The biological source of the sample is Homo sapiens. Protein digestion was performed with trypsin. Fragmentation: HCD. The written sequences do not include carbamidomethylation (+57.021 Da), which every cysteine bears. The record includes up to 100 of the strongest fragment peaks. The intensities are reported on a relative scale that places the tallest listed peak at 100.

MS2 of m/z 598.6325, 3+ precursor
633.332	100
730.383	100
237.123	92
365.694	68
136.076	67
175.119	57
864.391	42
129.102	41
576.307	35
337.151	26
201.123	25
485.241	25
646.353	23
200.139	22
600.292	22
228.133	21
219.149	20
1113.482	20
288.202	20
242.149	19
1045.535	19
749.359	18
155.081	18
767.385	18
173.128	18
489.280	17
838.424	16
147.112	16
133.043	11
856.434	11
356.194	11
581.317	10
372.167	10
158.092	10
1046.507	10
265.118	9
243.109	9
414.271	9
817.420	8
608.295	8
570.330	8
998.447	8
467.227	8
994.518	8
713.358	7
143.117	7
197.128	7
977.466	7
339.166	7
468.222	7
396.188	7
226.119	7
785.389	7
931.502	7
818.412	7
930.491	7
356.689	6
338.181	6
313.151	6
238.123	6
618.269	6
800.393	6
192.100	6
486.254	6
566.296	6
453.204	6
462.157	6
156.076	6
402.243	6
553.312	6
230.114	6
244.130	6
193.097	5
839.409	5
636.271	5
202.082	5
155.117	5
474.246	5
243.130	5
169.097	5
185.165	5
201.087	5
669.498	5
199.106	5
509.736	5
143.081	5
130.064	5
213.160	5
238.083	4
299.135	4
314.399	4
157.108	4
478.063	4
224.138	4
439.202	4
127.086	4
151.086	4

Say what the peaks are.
{"y1": 175.12, "y3": 402.24, "y4": 489.28, "y5": 576.31, "y6": 633.33, "y7": 730.38, "y7 2+": 365.69, "y8": 817.42, "y9": 930.49, "y10": 1045.54, "b2": 265.12, "b5": 636.27, "b6": 749.36, "b7": 864.39, "b8": 977.47, "y1-H2O": 157.11, "y1-NH3": 158.09, "y7-NH3": 713.36, "y7-H2O 2+": 356.69, "y8-NH3": 800.39, "y15-NH3 2+": 838.42, "b5-H2O": 618.27, "b9-H2O": 1046.51, "a2": 237.12, "int PG-CO": 127.09, "int PG": 155.08, "int LS-CO": 173.13, "int QV-CO": 200.14, "int LS": 201.12, "int QV": 228.13, "int SHL": 338.18, "int FSH": 372.17, "imm(Y)": 136.08, "y9 isotope": 931.50}

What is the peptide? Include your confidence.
{"TYFSHLDLSPGSSQVR": "99%"}

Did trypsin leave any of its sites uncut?
There are none.

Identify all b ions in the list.
b2, b5, b6, b7 and b8.